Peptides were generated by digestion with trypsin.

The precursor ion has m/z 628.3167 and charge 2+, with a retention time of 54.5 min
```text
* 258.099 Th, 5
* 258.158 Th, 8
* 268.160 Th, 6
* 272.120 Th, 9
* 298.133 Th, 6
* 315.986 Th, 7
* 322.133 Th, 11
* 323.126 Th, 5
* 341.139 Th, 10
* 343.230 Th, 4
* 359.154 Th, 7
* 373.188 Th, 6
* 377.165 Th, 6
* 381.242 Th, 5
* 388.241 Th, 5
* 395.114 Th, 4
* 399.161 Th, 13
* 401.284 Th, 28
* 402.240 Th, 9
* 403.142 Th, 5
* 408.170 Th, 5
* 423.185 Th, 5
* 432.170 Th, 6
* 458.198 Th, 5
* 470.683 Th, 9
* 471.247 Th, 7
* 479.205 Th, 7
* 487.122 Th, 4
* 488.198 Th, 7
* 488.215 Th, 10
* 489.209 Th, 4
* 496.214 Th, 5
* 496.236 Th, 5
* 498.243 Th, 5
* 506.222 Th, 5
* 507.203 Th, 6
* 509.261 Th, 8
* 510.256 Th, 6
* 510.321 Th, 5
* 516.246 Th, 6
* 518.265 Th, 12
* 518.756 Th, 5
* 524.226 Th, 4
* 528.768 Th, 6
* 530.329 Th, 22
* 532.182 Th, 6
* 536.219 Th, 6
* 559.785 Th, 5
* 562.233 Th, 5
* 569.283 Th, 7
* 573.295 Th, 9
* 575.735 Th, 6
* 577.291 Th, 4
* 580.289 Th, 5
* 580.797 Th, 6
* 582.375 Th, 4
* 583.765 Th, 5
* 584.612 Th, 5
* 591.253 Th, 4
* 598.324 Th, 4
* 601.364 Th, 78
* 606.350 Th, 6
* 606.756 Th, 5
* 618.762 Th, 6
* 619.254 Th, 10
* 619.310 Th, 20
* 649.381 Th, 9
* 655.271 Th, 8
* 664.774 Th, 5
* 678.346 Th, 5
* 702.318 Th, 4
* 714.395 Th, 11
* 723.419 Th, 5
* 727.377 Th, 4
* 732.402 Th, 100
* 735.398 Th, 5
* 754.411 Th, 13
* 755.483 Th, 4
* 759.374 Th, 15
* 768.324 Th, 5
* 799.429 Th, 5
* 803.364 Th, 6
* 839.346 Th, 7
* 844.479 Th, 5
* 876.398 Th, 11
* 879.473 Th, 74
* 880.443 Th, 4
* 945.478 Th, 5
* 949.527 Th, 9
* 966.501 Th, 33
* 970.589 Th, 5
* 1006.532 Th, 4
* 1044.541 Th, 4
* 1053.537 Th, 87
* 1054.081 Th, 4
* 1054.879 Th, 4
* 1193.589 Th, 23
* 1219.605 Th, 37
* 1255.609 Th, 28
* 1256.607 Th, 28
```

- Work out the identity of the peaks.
  401.284 -> y3 +IIR, 530.329 -> y4 +E, 601.364 -> y5 +A, 732.402 -> y6 +M, 879.473 -> y7 +F, 966.501 -> y8 +S, 1053.537 -> y9 +S, 377.165 -> b4, 524.226 -> b5 +F, 655.271 -> b6 +M, 714.395 -> y6-H2O, 518.265 -> y9-H2O++, 518.756 -> y9-NH3++, 569.283 -> y10-NH3++, 272.120 -> b3-H2O, 359.154 -> b4-H2O, 506.222 -> b5-H2O, 496.236 -> a5, 619.310 -> precursor-H2O++, 423.185 -> internal TSSF

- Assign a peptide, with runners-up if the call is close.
  TTSSFMAEIIR
How sure: 0.99